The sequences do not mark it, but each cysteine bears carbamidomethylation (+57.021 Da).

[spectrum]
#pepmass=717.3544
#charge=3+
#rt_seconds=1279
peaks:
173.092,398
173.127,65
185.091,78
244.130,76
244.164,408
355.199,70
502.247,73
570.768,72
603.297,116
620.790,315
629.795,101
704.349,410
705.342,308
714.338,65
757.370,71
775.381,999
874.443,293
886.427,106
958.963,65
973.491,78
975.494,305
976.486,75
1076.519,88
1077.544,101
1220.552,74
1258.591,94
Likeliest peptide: TAAAQKEDASTTTVATTEEPK
ID confidence: confident
Chemical formula: C88H148N24O38 | Precursor mass error: +1.3 ppm | Bonds covered: 10 of 20 | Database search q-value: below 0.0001 | Protein: Peroxin-19 (100122352, A0A7M7GCY9) | Protein positions: 33-53 | Protein's organism: Nasonia vitripennis | Measured neutral mass: 2149.041 Da | Order not fixed by the main ion series: T1-A2, A4-A9, S10-T12, P20-K21
Identified fragments:
173.092 → b2
244.130 → b3
244.164 → y2
355.199 → y3-H2O
502.247 → y4
603.297 → y5
629.795 → b13-H2O++
704.349 → y6
757.370 → y7-H2O
775.381 → y7
874.443 → y8
886.427 → b9
975.494 → y9
1258.591 → b13-H2O

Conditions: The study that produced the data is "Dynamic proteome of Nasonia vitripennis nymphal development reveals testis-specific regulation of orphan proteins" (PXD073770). Sampled organism(s): Nasonia vitripennis. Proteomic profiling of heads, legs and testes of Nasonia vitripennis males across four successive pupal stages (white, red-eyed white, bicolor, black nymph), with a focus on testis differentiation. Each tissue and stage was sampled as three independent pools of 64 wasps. Protease used: trypsin. Spectra were acquired on Q Exactive HF.